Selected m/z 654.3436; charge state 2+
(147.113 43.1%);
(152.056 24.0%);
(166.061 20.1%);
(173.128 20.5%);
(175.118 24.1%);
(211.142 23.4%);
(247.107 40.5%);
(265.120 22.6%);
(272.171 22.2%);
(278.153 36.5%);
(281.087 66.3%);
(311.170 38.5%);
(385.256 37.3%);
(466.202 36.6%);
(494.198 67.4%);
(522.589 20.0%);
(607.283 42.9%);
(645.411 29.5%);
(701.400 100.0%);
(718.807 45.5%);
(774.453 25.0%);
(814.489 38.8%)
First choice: (+27.99)-HDNVIPVNIMK (prob. 85%)
PTMs: formylation on the N-terminus | Elemental formula: C57H94N16O17S | Theoretical neutral mass: 1306.6704 Da | Precursor error: +1.7 ppm | Backbone bonds with an ion: 6 of 10 | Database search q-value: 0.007 | Species: Caenorhabditis elegans
Peak annotations: {"147.113": "y1 +K", "278.153": "y2 +M", "701.400": "y6", "814.489": "y7 +I", "166.061": "b1 +(+27.99)-H", "281.087": "b2 +D", "494.198": "b4 +NV", "607.283": "b5 +I", "466.202": "a4", "211.142": "IP internal", "311.170": "PVN internal"}

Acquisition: Origin (species): Caenorhabditis elegans. Conditions of this sample: material: whole worm lysate, RNA bait pulldown; time: gravid adult; medium: NGM plates with E. coli HB101. Proteolysis was carried out with trypsin. Instrument | Q Exactive. Fragment m/z values are singly charged equivalents where a charge could be assigned, and as recorded otherwise.